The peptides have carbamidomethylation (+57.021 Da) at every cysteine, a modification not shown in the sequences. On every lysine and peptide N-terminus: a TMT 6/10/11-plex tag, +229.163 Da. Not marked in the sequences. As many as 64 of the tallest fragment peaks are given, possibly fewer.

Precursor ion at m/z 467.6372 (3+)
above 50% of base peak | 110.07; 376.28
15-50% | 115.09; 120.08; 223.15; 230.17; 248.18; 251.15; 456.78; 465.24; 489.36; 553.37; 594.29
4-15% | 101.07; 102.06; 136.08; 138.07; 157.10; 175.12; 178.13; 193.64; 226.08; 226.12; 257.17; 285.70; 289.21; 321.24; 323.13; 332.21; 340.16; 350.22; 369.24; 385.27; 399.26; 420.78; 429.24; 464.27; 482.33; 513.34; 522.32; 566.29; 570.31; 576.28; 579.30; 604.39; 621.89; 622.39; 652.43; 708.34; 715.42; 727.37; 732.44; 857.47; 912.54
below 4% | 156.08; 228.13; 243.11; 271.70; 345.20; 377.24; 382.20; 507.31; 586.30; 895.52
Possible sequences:
1. RLAVQDLK 99%
Precursor mass error: -1.4 ppm
Backbone bonds with an ion: 6 of 7
Protein's organism: Mus musculus
Fragment annotation: 101.07 Q immonium, 193.64 b1++, 230.17 tag ion, 285.70 b3++, 376.28 y1, 399.26 b5++, 456.78 b6++, 482.33 b2-NH3, 489.36 y2, 553.37 b3-NH3, 604.39 y3, 652.43 b4-NH3, 715.42 y4-NH3, 732.44 y4, 895.52 b6-NH3, 912.54 b6

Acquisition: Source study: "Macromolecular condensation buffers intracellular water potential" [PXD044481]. Biological source: Mus musculus. Recorded for this sample: material: primary lung fibroblasts; tmt channels: control, hypoosmotic, hyperosmotic, low temperature, high temperature (duplicates) mixed in one run. Enzyme used for proteolysis: trypsin. Fragmentation by HCD; spectra measured on Q Exactive.